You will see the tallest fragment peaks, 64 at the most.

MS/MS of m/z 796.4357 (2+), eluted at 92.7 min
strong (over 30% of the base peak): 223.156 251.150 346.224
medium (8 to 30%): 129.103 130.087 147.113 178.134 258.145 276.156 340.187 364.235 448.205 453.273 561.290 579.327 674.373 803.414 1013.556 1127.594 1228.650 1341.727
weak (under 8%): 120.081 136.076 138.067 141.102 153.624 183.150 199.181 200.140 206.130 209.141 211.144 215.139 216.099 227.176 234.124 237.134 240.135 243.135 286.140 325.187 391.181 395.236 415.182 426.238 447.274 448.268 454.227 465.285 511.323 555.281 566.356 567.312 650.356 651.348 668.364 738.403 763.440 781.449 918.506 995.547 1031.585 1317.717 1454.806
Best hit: HLLTNPIEILGDEK - 99%
Modifications: none
Mass error: -3.1 ppm
Share of listed intensity explained: 85%
Peptide ends: one end was not made by the enzyme
Matched peaks: 129.10 = y1-H2O+, 130.09 = y1-NH3+, 147.11 = y1+, 183.15 = internal PI-CO, 199.18 = internal LL-CO, 211.14 = internal PI, 215.14 = internal LT, 216.10 = internal TN, 223.16 = a2+, 227.18 = internal LL, 243.14 = internal IE, 251.15 = b2+, 258.15 = y2-H2O+, 276.16 = y2+, 286.14 = internal LGD, 325.19 = internal NPI, 340.19 = internal PIE, 346.22 = b3-H2O+, 364.24 = b3+, 391.18 = y3+, 395.24 = b7++, 415.18 = internal LGDE, 426.24 = internal LTNP, 447.27 = b4-H2O+, 448.21 = y4+, 453.27 = internal PIEI, 454.23 = internal NPIE, 465.29 = b4+, 561.29 = y5+, 566.36 = internal PIEIL, 579.33 = b5+, 650.36 = b12-NH3++, 674.37 = y6+, 803.41 = y7+, 918.51 = b8+, 995.55 = y9-H2O+, 1013.56 = y9+, 1031.59 = b9+, 1127.59 = y10+, 1228.65 = y11+, 1341.73 = y12+, 1454.81 = y13+

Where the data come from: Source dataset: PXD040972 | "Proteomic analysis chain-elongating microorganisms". Conditions of this sample: organism: Clostridium kluyveri-dominated enrichment culture; material: cell pellet; medium: mineral medium. enzyme=trypsin. Data were collected with HCD fragmentation on Q Exactive.